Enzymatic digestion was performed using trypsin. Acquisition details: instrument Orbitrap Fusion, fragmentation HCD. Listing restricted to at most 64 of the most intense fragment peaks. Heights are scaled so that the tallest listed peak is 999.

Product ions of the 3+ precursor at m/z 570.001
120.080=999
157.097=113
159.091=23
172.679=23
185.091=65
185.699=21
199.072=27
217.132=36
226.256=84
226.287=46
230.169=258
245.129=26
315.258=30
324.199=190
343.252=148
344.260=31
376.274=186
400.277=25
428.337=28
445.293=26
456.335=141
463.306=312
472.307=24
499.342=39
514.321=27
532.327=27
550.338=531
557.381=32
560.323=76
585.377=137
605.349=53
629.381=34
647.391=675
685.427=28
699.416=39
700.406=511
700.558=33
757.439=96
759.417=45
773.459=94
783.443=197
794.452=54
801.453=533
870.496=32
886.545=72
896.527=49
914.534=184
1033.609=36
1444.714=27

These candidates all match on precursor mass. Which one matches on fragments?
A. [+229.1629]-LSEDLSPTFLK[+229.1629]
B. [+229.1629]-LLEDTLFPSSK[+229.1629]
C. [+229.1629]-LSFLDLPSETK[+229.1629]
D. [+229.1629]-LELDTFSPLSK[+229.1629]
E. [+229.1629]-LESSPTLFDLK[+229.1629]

Pick B, [+229.1629]-LLEDTLFPSSK[+229.1629]. The b and y ions that match come to 2 for A, 12 for B, 2 for C, 6 for D and 2 for E.

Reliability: 99%
Identified fragments: [(120.080, "imm. F"), (157.097, "internal-PS-CO"), (185.091, "internal-PS"), (217.132, "internal-FP-CO"), (230.169, "intact tag"), (245.129, "internal-FP"), (315.258, "a1"), (324.199, "y4++"), (343.252, "b1"), (376.274, "y1"), (428.337, "a2"), (445.293, "y2-H2O"), (456.335, "b2"), (463.306, "y2"), (532.327, "y3-H2O"), (550.338, "y3"), (557.381, "a3"), (585.377, "b3"), (629.381, "y4-H2O"), (647.391, "y4"), (700.406, "b4"), (773.459, "a5"), (783.443, "b5-H2O"), (794.452, "y5"), (801.453, "b5"), (886.545, "a6"), (896.527, "b6-H2O"), (914.534, "b6")]